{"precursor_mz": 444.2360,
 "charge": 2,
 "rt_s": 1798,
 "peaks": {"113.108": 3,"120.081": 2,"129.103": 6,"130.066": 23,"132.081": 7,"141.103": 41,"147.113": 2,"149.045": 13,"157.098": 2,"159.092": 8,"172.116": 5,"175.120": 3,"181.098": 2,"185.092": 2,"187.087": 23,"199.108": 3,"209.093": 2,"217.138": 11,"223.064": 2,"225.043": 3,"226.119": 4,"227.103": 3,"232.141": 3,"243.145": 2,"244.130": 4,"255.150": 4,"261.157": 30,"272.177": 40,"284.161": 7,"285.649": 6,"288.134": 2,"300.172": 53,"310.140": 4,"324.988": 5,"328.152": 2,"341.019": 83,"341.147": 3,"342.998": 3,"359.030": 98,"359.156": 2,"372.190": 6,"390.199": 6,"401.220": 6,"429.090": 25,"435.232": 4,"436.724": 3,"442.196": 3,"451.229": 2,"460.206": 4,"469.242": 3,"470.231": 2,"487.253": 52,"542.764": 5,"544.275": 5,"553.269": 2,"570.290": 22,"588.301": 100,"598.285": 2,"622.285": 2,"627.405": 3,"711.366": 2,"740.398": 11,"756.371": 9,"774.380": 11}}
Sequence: LWTPENK
Certainty: 0.99
Also possible: none close
Chemical formula: C41H62N10O12
Precursor error: +2.9 ppm
Share of listed intensity explained: 49%
Backbone bonds with an ion: 6 of 6
Protein match: TBC1 domain family member 9 (TBC1D9, Q6ZT07)
Location: 1006-1012
Neutral mass: 886.457 Da
Order taken from the database: none
Fragment annotation:
147.11	y1
261.16	y2
390.20	y3
487.25	y4
244.13	y4++
588.30	y5
774.38	y6
300.17	b2
401.22	b3
129.10	y1-H2O
243.15	y2-H2O
372.19	y3-H2O
469.24	y4-H2O
470.23	y4-NH3
570.29	y5-H2O
285.65	y5-H2O++
756.37	y6-H2O
272.18	a2
435.23	parent-H2O++
181.10	int TP-H2O
199.11	int TP
209.09	int PE-H2O
227.10	int PE
288.13	int WT
310.14	int TPE-H2O
328.15	int TPE
341.15	int PEN
442.20	int TPEN
159.09	Imm-W

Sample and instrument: The material is from Homo sapiens. Proteins were digested with trypsin. The experiment used HCD for fragmentation.